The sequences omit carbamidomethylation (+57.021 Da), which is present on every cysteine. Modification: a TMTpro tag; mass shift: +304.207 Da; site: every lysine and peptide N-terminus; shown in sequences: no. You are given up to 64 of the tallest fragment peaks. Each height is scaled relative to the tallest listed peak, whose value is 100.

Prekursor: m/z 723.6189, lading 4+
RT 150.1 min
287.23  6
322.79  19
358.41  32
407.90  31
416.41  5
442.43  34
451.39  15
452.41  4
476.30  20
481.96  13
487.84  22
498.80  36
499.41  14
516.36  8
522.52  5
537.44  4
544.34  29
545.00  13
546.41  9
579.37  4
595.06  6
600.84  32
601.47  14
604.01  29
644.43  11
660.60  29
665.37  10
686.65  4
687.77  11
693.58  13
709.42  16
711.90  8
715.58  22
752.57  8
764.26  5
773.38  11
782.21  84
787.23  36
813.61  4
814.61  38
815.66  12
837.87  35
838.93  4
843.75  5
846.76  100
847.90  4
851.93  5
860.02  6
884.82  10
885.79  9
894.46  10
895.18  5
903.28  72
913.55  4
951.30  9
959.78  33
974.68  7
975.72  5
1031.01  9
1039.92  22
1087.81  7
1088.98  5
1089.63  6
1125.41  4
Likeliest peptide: GNPAAVCLLENELDEDMHQK
Match confidence: 99%
Elemental formula: C110[13C]14H201N29[15N]4O41S2 | Protein match: Phenazine biosynthesis-like domain-containing protein (PBLD, P30039) | Residues: 18-37 | Protein's organism: Homo sapiens | Order taken from the database: G1-N2, P3-A4, N11-E12, D16-H18
Peak labels:
451.39,y1
579.37,y2
481.96,y5++
546.41,y6++
604.01,y7++
660.60,y8++
782.21,y10++
846.76,y11++
903.28,y12++
959.78,y13++
1039.92,y14++
693.58,y14+++
476.30,b2
644.43,b4
715.58,b5
814.61,b6
407.90,b6++
974.68,b7
1087.81,b8
665.37,b10++
787.23,b12++
843.75,b13++
452.41,y1 iso1
815.66,b6 iso1
975.72,b7 iso1
1088.98,b8 iso1

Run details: The sample originates from Homo sapiens. HEK293T lysate mixed with EGTA, CaCl2, MgCl2 or both, heated 42-62 °C, soluble fraction collected; reduced, alkylated, SP3 cleanup, LysC/trypsin digestion, TMTpro labelling, fractionation; Orbitrap Eclipse LC-MS/MS. Experimental condition: strain: HEK293T; material: cell lysate, soluble fraction after heating; treatment: thermal gradient 42-62 °C (PISA). The protease here was trypsin. Precursors were fragmented using CID; instrument: Orbitrap Eclipse. Fragment tolerance: 0.5 m/z.